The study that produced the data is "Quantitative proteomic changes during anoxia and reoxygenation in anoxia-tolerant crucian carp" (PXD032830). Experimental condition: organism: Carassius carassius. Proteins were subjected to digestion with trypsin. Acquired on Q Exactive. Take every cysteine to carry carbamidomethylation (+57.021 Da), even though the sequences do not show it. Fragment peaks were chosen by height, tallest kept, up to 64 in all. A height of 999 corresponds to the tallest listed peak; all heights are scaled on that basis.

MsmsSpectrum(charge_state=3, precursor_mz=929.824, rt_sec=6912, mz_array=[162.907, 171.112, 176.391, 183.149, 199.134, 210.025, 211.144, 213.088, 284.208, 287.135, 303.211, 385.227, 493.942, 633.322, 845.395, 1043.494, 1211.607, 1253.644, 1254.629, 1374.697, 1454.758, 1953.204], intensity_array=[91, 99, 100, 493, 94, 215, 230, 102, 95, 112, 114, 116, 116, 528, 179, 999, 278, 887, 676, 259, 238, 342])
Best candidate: LAQDNRTDSPLPILPLPTPDVETER
How sure: 60%
Observed mass: 2786.450 Da
Identified fragments: 633.32 = y5 | 845.40 = y7 | 1043.49 = y9 | 1253.64 = y11 | 1211.61 = b11 | 287.14 = y2-NH3 | 183.15 = internal PL-CO | 211.14 = internal PL | 213.09 = internal PD